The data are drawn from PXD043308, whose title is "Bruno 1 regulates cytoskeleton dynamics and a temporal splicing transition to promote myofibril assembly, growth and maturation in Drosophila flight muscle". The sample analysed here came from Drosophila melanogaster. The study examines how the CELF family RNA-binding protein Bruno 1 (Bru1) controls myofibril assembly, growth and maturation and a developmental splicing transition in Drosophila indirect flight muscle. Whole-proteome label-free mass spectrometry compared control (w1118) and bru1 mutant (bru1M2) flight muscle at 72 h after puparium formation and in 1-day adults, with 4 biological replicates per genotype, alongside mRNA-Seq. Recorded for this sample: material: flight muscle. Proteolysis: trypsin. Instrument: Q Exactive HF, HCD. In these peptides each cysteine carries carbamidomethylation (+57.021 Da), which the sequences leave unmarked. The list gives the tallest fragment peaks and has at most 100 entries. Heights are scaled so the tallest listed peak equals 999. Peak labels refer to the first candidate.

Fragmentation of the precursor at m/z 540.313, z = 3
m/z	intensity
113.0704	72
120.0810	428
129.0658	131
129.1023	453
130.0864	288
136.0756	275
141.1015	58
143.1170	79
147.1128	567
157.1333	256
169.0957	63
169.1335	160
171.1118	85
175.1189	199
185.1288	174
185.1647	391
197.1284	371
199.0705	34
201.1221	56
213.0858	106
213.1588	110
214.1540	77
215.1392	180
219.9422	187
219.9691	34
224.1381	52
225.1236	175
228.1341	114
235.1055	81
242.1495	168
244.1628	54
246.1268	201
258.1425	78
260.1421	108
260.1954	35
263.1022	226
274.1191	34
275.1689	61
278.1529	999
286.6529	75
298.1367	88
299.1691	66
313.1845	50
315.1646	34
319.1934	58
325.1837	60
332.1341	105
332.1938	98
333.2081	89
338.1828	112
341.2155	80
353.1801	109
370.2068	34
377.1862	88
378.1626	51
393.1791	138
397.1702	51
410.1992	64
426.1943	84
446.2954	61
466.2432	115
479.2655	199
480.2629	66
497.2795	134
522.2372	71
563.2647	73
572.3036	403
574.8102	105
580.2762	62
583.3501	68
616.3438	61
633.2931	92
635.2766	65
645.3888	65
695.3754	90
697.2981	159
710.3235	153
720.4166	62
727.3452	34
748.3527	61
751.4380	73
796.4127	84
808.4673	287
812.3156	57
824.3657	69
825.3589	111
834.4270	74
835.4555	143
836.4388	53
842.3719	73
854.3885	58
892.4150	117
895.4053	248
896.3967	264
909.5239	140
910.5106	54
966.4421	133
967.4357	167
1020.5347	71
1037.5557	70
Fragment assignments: 147.1128 -> y1; 333.2081 -> y3; 446.2954 -> y4; 583.3501 -> y5; 751.4380 -> y7; 808.4673 -> y8; 909.5239 -> y9; 1037.5557 -> y10; 213.1588 -> b2; 341.2155 -> b3; 129.1023 -> y1-H2O; 130.0864 -> y1-NH3; 215.1392 -> y4-NH3^2; 319.1934 -> y6-NH3^2; 1020.5347 -> y10-NH3; 574.8102 -> y11-NH3^2; 695.3754 -> y13-NH3^2; 185.1647 -> a2; 338.1828 -> internal HLS; 370.2068 -> internal QIQ
First choice: IVQIQQTGPAHLSVK [0.99]
Modifications: none | Chemical formula: C72H123N21O21 | Bond coverage: 10 of 14 | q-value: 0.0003 | Precursor neutral mass: 1617.917 Da